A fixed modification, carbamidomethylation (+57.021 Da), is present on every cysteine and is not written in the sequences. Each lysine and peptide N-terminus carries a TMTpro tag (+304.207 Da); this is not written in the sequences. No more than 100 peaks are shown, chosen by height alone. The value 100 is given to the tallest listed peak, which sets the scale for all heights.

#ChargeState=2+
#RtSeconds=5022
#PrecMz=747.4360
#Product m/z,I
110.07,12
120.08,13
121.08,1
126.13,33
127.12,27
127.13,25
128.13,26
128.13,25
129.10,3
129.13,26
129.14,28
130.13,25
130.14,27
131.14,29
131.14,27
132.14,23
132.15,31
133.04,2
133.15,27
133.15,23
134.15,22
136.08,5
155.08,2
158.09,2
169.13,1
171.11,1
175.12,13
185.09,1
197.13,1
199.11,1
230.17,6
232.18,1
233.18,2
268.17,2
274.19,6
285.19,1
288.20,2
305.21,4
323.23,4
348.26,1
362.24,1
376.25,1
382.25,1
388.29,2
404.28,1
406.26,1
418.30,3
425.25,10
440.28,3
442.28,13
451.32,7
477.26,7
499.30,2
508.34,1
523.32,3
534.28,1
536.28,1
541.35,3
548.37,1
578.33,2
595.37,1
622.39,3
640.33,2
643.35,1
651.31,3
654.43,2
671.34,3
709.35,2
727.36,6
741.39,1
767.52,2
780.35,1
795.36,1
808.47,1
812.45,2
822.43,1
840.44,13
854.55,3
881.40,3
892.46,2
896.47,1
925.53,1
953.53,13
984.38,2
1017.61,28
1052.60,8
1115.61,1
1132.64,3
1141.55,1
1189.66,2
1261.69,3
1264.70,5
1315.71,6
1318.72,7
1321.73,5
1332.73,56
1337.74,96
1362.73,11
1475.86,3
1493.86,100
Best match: GDYSLLVPGLR (prob. 0.99)
Modifications: only the fixed ones | Error: +0.0 ppm | Explained intensity: 68% | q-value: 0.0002
Identified fragments:
| m/z | ion |
|---|---|
| 126.13 | tag reporter |
| 127.12 | tag reporter |
| 127.13 | tag reporter |
| 128.13 | tag reporter |
| 128.13 | tag reporter |
| 129.13 | tag reporter |
| 129.14 | tag reporter |
| 130.13 | tag reporter |
| 130.14 | tag reporter |
| 131.14 | tag reporter |
| 131.14 | tag reporter |
| 132.14 | tag reporter |
| 132.15 | tag reporter |
| 133.15 | tag reporter |
| 133.15 | tag reporter |
| 134.15 | tag reporter |
| 136.08 | imm(Y) |
| 158.09 | y1-NH3 |
| 175.12 | y1 |
| 268.17 | int. PGL |
| 288.20 | y2 |
| 305.21 | whole tag |
| 362.24 | b1 |
| 425.25 | y4-NH3 |
| 442.28 | y4 |
| 477.26 | b2 |
| 541.35 | y5 |
| 640.33 | b3 |
| 654.43 | y6 |
| 709.35 | b4-H2O |
| 727.36 | b4 |
| 767.52 | y7 |
| 812.45 | a5 |
| 822.43 | b5-H2O |
| 840.44 | b5 |
| 854.55 | y8 |
| 925.53 | a6 |
| 953.53 | b6 |
| 1017.61 | y9 |
| 1052.60 | b7 |
| 1115.61 | y10-NH3 |
| 1132.64 | y10 |
| 1493.86 | p |

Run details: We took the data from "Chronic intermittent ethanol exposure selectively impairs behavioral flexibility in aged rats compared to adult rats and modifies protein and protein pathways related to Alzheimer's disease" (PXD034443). The sample was taken from Rattus norvegicus. Sample details: material: hippocampus; time: young adult (8 weeks old at start); tmt mix: ethanol gavage and water gavage rats; fraction: 10. The digestion used trypsin. Instrument = Q Exactive HF.